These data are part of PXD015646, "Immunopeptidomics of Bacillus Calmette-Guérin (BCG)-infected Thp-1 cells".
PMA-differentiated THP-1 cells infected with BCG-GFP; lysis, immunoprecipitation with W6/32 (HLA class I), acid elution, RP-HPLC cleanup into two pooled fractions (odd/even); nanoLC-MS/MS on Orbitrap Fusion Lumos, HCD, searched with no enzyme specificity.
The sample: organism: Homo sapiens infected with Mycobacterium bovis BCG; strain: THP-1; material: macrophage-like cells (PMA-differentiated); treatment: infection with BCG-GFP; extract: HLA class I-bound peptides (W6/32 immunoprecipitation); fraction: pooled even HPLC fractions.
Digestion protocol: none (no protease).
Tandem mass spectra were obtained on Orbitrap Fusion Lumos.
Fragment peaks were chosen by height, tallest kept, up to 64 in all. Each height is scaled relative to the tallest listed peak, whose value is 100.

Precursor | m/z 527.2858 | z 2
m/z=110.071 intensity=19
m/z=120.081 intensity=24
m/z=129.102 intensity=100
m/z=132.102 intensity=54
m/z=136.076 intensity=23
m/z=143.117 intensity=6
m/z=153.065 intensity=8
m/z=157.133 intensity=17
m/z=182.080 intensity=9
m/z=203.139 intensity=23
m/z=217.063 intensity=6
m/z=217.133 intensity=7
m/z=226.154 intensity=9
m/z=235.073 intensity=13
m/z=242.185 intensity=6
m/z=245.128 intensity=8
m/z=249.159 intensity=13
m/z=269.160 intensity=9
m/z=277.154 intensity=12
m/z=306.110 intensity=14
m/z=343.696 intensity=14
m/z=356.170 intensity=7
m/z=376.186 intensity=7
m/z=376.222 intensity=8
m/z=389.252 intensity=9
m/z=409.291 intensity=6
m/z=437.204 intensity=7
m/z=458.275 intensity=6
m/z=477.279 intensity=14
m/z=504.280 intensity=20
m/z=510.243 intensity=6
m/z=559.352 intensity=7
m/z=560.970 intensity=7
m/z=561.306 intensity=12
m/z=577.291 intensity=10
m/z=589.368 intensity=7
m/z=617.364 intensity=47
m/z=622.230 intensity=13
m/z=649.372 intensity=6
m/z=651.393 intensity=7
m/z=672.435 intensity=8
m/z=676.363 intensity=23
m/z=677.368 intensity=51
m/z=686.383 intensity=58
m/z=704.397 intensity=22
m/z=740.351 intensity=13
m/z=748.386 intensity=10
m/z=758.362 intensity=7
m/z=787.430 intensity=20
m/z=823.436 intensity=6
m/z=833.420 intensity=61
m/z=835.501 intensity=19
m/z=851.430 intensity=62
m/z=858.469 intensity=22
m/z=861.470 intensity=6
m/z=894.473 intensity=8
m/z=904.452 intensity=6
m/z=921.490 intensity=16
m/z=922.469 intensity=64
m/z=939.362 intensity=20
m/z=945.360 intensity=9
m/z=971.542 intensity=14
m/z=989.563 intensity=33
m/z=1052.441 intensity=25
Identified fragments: y1 at 132.102 | y2 at 203.139 | y4 at 437.204 | b2 at 242.185 | b3 at 389.252 | b4 at 504.280 | b5 at 617.364 | b6 at 704.397 | b7 at 851.430 | b8 at 922.469 | y7-CH4SO at 748.386 | y8-CH4SO at 861.470 | b6-H2O at 686.383 | b6-H2O(2+) at 343.696 | b7-CH4SO at 787.430 | b7-H2O at 833.420 | b8-CH4SO at 858.469 | b8-H2O at 904.452 | a5 at 589.368 | a7 at 823.436 | a8 at 894.473 | internal-SM(ox)-H2O at 217.063 | internal-SM(ox) at 235.073 | internal-SM(ox)A at 306.110 | internal-LFD at 376.186 | imm. F at 120.081
Ranking: {"KLFDISM(ox)AI": 0.99}
Modified residues: oxidation on M7
Molecular formula: C48H80N10O14S
Monoisotopic mass: 1052.5576 Da
Explained intensity: 50%
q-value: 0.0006
Source protein: Phosphatidylinositol 4-kinase beta (PI4KB, Q9UBF8)
Measured neutral mass: 1052.557 Da